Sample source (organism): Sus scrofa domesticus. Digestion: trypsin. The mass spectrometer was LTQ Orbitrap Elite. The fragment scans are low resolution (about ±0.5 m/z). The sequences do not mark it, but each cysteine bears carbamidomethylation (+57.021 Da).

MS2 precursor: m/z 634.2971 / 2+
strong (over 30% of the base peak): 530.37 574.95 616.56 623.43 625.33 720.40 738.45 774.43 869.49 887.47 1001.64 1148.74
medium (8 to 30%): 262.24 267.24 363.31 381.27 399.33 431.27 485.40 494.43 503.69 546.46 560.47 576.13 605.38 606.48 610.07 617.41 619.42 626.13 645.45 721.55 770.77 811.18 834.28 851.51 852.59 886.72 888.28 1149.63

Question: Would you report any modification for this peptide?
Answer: Modifications to report: none.

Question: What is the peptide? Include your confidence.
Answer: VDALMDEINFT, 0.99

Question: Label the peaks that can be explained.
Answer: 267.24 (y2), 381.27 (y3), 494.43 (y4), 623.43 (y5), 738.45 (y6), 869.49 (y7), 399.33 (b4), 530.37 (b5), 645.45 (b6), 774.43 (b7), 887.47 (b8), 1001.64 (b9), 1148.74 (b10), 363.31 (y3-H2O), 605.38 (y5-H2O), 851.51 (y7-H2O), 625.33 (precursor-H2O²⁺), 852.59 (y7-H2O M+1), 888.28 (b8 M+1), 1149.63 (b10 M+1)

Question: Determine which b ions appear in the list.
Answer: b4, b5, b6, b7, b8, b9 and b10.